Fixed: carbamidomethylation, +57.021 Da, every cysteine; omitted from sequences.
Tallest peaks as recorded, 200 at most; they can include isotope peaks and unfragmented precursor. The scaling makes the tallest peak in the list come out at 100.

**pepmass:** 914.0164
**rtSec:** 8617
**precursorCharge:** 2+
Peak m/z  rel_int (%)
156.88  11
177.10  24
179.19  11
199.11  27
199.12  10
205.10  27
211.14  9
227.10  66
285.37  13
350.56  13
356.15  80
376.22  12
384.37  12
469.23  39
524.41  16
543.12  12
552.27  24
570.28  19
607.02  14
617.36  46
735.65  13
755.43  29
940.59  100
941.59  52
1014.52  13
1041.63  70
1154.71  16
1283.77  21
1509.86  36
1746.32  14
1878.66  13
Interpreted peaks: y3 +TQK (376.22), y5 +LQ (617.36), y8 +PLI (940.59), y9 +T (1041.63), y10 +L (1154.71), y13 +PEE (1509.86), y13 2+ (755.43), b2 +GF (205.10), a2 (177.10), int(TP) (199.11), int(LP) (211.14), int(PE) (227.10), int(PEE) (356.15), int(LPEE) (469.23), int(PEELT) (570.28), y8 iso1 (941.59)
Proposed peptides:
#1 GFLPEELTPLILQTQK, probability 99%
Mods: none
Monoisotopic mass: 1826.0190 Da
Mass error: -0.4 ppm
Matched intensity: 76%
Cleavages seen: 7 of 15
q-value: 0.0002
Protein: Electron transfer flavoprotein subunit alpha, mitochondrial (ETFA, A0A671XRW6)
Protein positions: 146-161
Protein's organism: Sparus aurata
Precursor neutral mass: 1826.018 Da
Residues whose order the peaks leave open: G1-F2, P4-E6, P9-I11, L12-Q13, T14-K16

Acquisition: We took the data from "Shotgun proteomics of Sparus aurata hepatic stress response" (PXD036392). Species sampled: Sparus aurata. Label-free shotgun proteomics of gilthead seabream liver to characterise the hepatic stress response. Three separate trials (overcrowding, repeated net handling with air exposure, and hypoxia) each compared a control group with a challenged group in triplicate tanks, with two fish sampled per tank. Proteins were cut into peptides with trypsin. Analysis was carried out on Q Exactive.